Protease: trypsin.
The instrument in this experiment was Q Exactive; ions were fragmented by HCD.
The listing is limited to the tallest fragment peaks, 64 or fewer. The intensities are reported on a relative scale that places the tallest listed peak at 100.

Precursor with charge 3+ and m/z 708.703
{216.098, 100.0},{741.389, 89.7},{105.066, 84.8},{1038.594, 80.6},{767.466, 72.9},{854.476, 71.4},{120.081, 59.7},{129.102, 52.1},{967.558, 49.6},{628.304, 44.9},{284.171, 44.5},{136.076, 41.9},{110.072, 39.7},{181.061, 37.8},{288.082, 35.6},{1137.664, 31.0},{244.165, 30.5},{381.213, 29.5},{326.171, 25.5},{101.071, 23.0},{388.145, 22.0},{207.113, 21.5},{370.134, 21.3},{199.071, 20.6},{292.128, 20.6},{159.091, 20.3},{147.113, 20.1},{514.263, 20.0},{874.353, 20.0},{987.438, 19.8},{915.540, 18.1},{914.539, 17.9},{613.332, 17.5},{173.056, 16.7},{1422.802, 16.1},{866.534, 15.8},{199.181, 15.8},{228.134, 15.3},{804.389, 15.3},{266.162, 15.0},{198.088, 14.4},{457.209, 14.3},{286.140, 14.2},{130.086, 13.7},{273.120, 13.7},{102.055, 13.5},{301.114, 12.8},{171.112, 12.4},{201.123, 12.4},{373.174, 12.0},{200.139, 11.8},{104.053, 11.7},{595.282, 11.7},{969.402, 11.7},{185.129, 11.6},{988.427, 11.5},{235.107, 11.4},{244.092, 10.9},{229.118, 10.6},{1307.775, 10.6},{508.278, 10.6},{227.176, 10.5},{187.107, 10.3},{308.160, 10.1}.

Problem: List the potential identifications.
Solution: SQGDQSVDGLVALILNTEHK
Certainty: 99%

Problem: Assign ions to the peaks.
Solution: 101.071 (imm(Q)), 102.055 (imm(E)), 110.072 (imm(H)), 129.102 (y1-H2O), 130.086 (y1-NH3), 147.113 (y1), 171.112 (internal GL), 173.056 (internal GD), 185.129 (internal AL), 187.107 (internal SV), 198.088 (b2-H2O), 199.071 (b2-NH3), 199.181 (internal LI-CO), 200.139 (internal LN-CO), 207.113 (y3²⁺), 216.098 (b2), 227.176 (internal LI), 228.134 (internal LN), 244.092 (internal DQ), 266.162 (y2-H2O), 273.120 (b3), 284.171 (y2), 286.140 (internal DGL), 301.114 (internal QGD), 370.134 (b4-H2O), 388.145 (b4), 514.263 (y4), 628.304 (y5), 741.389 (y6), 854.476 (y7), 874.353 (b9), 967.558 (y8), 987.438 (b10), 1038.594 (y9), 1137.664 (y10), 1307.775 (y12), 1422.802 (y13)

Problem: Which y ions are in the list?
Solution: y1, y2, y3, y4, y5, y6, y7, y8, y9, y10, y12 and y13.

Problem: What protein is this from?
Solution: Exosome complex component RRP45 (Rrp45, Q8T4A9), residues 283 to 302.

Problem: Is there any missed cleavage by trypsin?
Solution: It has none.

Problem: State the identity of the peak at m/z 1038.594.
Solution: Peak at m/z 1038.594, assigned y9: the last 9 residues (ALILNTEHK), charge 1+.